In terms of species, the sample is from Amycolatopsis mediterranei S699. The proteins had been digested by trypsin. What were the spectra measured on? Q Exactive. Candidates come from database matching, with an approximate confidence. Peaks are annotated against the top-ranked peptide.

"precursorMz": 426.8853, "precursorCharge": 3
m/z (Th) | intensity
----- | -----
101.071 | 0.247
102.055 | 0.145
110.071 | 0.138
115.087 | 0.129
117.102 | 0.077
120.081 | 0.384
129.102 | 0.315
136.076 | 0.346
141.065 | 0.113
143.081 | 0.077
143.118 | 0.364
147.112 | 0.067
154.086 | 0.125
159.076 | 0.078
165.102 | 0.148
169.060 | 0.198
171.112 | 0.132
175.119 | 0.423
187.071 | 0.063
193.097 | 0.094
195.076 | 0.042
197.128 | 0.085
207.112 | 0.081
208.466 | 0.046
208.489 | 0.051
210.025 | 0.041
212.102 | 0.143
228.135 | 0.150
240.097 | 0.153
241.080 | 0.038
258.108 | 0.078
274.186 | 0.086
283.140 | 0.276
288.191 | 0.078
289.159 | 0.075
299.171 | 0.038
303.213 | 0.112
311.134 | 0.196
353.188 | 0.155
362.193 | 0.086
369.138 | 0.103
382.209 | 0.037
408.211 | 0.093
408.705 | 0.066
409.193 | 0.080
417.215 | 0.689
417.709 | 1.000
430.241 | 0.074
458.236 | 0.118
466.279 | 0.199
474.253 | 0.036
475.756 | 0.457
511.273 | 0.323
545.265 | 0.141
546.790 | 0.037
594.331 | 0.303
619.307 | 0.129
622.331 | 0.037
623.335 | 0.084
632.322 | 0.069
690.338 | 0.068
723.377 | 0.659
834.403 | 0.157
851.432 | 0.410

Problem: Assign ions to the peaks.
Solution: y(6)-NH3 2+ 417.709; y(6)-H2O 2+ 417.215; y(5) 723.377; y(7) 2+ 475.756; y(1) 175.119; y(6) 851.432; int AV-CO 143.118; imm. Y 136.076; y(8) 2+ 511.273; y(4) 594.331; imm. Q 101.071; y(3) 466.279; b(2)-H2O 169.060; b(4)-H2O 311.134; y(6)-NH3 834.403; y(5)-H2O 2+ 353.188; b(3)-H2O 240.097; int VQ 228.135; a(1) 102.055; int AV 171.112; int AA-CO 115.087; y(2) 303.213; y(5) 2+ 362.193; a(2) 159.076; b(3) 258.108; int AA 143.081; y(4)-NH3 2+ 289.159; b(2) 187.071; int AVQ 299.171; y(9) 2+ 546.790

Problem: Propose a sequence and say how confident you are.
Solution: EGAAVQEQYKR
ID confidence: very strong, 99%

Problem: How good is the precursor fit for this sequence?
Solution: Theoretical m/z 426.8861; mass error -1.8 ppm.

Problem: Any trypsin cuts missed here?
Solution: 1, C-terminal to K10.

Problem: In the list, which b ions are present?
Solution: b2 and b3.

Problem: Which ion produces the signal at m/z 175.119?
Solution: The annotation at m/z 175.119 is y(1), which stands for the last residue (R), charge 1+.